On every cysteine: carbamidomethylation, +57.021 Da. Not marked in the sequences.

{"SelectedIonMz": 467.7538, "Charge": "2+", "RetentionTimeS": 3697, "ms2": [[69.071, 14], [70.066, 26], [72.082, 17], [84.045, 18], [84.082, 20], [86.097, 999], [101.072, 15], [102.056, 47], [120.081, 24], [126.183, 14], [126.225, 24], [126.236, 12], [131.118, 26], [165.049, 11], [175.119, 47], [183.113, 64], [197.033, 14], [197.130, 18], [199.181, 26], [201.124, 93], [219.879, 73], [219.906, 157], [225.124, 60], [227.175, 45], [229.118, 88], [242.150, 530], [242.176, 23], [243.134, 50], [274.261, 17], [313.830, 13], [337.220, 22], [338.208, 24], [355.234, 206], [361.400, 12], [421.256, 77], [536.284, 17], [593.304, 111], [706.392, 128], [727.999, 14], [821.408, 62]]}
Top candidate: IDLGDFVR
Confidence: 0.99
Other contenders: none close
Chemical formula: C42H67N11O13
Calculated mass: 933.4920 Da
Precursor error: +1.1 ppm
Intensity explained: 51%
Backbone bonds with an ion: 6 of 7
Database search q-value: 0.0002
Measured neutral mass: 933.493 Da
Interpreted peaks: imm V = 72.082, imm L/I = 86.097, imm F = 120.081, y1 = 175.119, a2 = 201.124, b2 = 229.118, y3 = 421.256, y4 = 536.284, y5 = 593.304, y6 = 706.392, y7 = 821.408

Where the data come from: In terms of species, the sample is from Drosophila melanogaster. The sample: material: flight muscle. The protein sample was treated with trypsin for digestion. The spectra come from Q Exactive HF, and fragmentation was by HCD.